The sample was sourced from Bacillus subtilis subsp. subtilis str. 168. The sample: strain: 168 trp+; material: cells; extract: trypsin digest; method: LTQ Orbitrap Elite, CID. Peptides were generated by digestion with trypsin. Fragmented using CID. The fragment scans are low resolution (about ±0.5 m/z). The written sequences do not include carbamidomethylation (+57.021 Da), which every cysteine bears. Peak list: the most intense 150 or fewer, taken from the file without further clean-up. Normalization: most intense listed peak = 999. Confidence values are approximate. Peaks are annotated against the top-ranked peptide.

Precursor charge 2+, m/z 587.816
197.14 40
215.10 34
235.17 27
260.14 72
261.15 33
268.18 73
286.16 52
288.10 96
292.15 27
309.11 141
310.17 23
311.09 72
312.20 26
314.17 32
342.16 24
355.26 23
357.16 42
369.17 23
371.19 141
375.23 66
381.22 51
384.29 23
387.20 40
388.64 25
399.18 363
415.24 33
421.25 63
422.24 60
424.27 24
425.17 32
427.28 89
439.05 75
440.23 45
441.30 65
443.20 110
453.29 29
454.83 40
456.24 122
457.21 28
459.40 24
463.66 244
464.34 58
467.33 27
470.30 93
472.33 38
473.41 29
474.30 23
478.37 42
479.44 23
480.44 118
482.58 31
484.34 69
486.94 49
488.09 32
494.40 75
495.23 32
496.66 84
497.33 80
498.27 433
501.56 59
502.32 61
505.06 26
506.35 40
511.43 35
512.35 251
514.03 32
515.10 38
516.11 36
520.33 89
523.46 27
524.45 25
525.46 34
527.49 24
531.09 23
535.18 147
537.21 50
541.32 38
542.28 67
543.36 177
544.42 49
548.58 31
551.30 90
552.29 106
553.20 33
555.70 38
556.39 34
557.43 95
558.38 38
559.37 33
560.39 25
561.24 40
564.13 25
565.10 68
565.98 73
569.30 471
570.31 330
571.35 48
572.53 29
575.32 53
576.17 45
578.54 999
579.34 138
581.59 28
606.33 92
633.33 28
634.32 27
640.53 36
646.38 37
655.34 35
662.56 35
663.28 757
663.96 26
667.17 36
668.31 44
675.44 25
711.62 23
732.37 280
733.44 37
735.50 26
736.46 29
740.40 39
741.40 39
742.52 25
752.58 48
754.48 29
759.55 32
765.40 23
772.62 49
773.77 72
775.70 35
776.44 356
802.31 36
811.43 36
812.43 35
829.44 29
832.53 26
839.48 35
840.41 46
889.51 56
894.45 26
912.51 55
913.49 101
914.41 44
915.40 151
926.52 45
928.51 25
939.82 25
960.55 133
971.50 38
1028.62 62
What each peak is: 421.25 is y4, 535.18 is y5, 606.33 is y6, 663.28 is y7, 776.44 is y8, 960.55 is y10, 215.10 is b2, 286.16 is b3, 399.18 is b4, 512.35 is b5, 569.30 is b6, 754.48 is b8, 811.43 is b9, 971.50 is b10, 197.14 is b2-H2O, 268.18 is b3-H2O, 381.22 is b4-H2O, 551.30 is b6-H2O, 736.46 is b8-H2O, 371.19 is a4, 578.54 is precursor-H2O++
Matches:
  ITALIGANGCGK	99%
PTMs: only the fixed ones
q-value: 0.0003
Residues whose order the peaks leave open: I1-T2, G11-K12